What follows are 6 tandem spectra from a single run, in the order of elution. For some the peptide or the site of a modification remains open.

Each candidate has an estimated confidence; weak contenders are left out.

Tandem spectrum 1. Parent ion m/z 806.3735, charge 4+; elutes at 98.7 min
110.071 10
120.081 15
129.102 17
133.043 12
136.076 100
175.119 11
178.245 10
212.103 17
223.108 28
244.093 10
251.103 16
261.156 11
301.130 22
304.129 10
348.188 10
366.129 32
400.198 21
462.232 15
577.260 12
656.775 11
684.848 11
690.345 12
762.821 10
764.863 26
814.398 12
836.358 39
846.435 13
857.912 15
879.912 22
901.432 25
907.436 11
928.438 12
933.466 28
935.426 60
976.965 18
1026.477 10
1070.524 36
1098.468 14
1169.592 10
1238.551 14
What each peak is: 261.156 y3; 348.188 y4; 462.232 y5; 577.260 y6; 690.345 y7; 846.435 y9; 933.466 y10; 1070.524 y11; 1169.592 y12; 684.848 y15^2; 764.863 y16^2; 814.398 y17^2; 857.912 y18^2; 901.432 y19^2; 1026.477 y21^2; 301.130 b2; 400.198 b3; 836.358 b7; 935.426 b8; 129.102 y1-H2O; 223.108 y5-NH3^2; 1238.551 b11-H2O; 907.436 a8; 251.103 internal SY; 110.071 H immonium; 133.043 C(cam) immonium; 136.076 Y immonium
Possible sequences:
  YHVYGTDVYASYSSVC[Carbamidomethyl]GAAVHSGVLDNSGGK isolated at M+2 | 99%
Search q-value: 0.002
Species: Homo sapiens
Neutral mass: 3221.465 Da (M+2 peak)

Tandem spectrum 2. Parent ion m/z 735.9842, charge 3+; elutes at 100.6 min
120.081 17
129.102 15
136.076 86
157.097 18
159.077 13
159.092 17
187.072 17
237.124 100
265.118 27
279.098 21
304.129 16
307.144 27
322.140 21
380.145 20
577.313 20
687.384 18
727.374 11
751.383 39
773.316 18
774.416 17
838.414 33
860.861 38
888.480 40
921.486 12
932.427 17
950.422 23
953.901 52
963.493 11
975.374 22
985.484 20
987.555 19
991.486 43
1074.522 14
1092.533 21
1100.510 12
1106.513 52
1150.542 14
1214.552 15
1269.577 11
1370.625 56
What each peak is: 307.144 y2; 773.316 y6; 975.374 y8; 860.861 y14^2; 953.901 y15^2; 187.072 b2; 129.102 y1-H2O; 1214.552 b10-NH3; 159.077 a2; 380.145 internal YSE; 120.081 F immonium; 136.076 Y immonium; 159.092 W immonium
Possible sequences:
  DAIWTERPFN[Deamidated]SDSYSEC[Carbamidomethyl]K | 80%
Neutral mass: 2204.931 Da

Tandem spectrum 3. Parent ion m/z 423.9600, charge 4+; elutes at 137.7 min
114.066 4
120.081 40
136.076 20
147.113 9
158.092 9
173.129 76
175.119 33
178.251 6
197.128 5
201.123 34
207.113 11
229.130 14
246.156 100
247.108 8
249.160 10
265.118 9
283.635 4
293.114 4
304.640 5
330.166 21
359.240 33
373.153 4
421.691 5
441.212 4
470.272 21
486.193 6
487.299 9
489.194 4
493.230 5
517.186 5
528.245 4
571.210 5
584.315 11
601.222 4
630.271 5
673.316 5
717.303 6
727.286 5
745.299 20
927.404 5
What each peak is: 175.119 y1; 246.156 y2; 359.240 y3; 487.299 y4; 201.123 b2; 517.186 b4; 630.271 b5; 745.299 b6; 158.092 y1-NH3; 229.130 y2-NH3; 470.272 y4-NH3; 584.315 y5-NH3; 727.286 b6-H2O; 927.404 b8-H2O; 173.129 a2; 489.194 a4; 717.303 a6; 120.081 F immonium; 136.076 Y immonium
Possible sequences:
  SLEYLDLSFNQIAR and an aluminium ion in place of three protons (+23.958 Da), position not fixed by the fragments | 90%
Species: Homo sapiens
Neutral mass: 1691.811 Da

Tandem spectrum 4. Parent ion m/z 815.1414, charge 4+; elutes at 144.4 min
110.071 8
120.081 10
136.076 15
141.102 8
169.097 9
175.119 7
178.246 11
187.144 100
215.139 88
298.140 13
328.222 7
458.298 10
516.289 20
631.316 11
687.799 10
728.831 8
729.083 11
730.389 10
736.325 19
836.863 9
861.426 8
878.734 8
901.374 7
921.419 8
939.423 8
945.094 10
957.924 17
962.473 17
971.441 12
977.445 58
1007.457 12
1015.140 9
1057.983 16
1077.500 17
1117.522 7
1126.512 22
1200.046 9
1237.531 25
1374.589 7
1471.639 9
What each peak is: 175.119 y1; 516.289 y4; 631.316 y5; 730.389 y6; 861.426 y7; 962.473 y8; 1077.500 y9; 1237.531 y10; 1374.589 y11; 687.799 y11^2; 1471.639 y12; 736.325 y12^2; 836.863 y14^2; 957.924 y16^2; 1007.457 y17^2; 1057.983 y18^2; 1126.512 y19^2; 1200.046 y20^2; 921.419 y23^3; 945.094 y24^3; 977.445 y25^3; 1015.140 y26^3; 215.139 b2; 328.222 b3; 187.144 a2; 141.102 internal PA-CO; 169.097 internal PA; 298.140 internal PAE; 110.071 H immonium; 120.081 F immonium
Possible sequences:
  TLLPAESFFHTVLENSPHC[Carbamidomethyl]DTMVDNNLR | 99%
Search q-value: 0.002
Species: Homo sapiens
Neutral mass: 3256.536 Da

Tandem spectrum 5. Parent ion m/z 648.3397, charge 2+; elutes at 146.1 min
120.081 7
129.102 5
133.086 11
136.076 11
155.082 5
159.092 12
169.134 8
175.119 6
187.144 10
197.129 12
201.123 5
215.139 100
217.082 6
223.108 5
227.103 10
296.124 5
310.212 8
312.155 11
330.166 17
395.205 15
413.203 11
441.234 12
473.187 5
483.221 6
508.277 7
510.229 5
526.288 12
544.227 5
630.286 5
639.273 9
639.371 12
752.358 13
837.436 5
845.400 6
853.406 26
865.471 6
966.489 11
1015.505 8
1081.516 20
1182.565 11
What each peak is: 215.139 y2; 441.234 y4; 217.082 b2; 413.203 b4; 526.288 b5; 197.129 y2-H2O; 865.471 y8-H2O; 296.124 b3-H2O; 508.277 b5-H2O; 837.436 b8-H2O; 310.212 internal PVL; 312.155 internal LSE-H2O; 330.166 internal LSE; 639.371 internal PVLSEL
Possible sequences:
  DTPVLSELPEPV | 90%
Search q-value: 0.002
Species: Homo sapiens
Neutral mass: 1294.665 Da

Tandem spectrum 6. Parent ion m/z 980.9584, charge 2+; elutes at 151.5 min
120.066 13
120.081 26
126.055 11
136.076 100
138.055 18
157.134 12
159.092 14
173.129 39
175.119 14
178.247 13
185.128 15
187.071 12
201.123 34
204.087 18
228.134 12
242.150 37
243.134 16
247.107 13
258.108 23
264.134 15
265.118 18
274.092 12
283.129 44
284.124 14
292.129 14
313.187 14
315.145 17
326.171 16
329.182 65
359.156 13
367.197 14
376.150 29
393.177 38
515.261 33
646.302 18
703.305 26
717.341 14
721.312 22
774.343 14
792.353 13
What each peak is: 120.066 y1; 283.129 y2; 201.123 b2; 329.182 b3; 515.261 b4; 646.302 b5; 717.341 b6; 265.118 y2-H2O; 393.177 y3-H2O; 173.129 a2; 157.134 internal AL-CO; 185.128 internal AL; 187.071 internal GE; 242.150 internal LQ; 258.108 internal GEA; 264.134 internal QY-CO; 292.129 internal QY; 313.187 internal ALQ; 315.145 internal QW; 359.156 internal TGEA; 120.081 F immonium; 136.076 Y immonium; 159.092 W immonium
Possible sequences:
  SLQWMAGGTFTGEALQYT | 90%
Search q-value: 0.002
Species: Homo sapiens
Neutral mass: 1959.902 Da

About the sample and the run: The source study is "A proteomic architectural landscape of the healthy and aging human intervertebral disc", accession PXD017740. The specimen is from Homo sapiens. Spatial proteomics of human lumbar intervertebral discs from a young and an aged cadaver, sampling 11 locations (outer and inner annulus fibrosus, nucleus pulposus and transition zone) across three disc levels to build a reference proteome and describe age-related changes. Recorded for this sample: material: intervertebral disc; extract: 4M guanidine hydrochloride extract, tryptic peptides; fraction: high pH reversed-phase fraction 2. Peptides were generated by digestion with trypsin. MS instrument: Orbitrap Fusion Lumos | fragmentation: HCD.